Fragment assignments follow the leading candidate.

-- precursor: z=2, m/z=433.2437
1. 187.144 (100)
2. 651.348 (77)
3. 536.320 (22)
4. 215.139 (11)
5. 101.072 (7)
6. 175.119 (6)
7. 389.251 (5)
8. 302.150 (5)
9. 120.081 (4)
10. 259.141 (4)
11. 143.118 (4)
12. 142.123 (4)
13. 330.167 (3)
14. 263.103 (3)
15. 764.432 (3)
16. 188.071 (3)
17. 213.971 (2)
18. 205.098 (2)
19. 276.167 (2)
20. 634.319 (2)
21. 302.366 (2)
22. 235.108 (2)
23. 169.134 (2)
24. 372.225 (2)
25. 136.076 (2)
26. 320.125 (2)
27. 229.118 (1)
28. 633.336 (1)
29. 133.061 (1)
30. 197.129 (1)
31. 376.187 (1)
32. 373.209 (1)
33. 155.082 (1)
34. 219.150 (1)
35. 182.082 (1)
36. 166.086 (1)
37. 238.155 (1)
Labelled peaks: y1 (175.12), y2 (276.17), y3 (389.25), y4 (536.32), y5 (651.35), y6 (764.43), b2 (215.14), b3 (330.17), y2-NH3 (259.14), y3-NH3 (372.23), y5-H2O (633.34), y5-NH3 (634.32), b2-H2O (197.13), a2 (187.14), ID internal (229.12), DF-CO internal (235.11), DF internal (263.10), IDF internal (376.19), imm(F) (120.08)
Plausible peptides:
#1 TIDFLTR | 99%
Mods: none | Precursor error: +2.7 ppm | Cleavages seen: 6 of 6 | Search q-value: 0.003 | Specificity: one end was not made by the enzyme | Residues the ladder does not order: none

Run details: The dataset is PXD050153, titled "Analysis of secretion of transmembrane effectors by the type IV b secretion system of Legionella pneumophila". Taxonomy: Legionella pneumophila. Enzyme: trypsin. The measurements used Q Exactive as the mass spectrometer and HCD for fragmentation.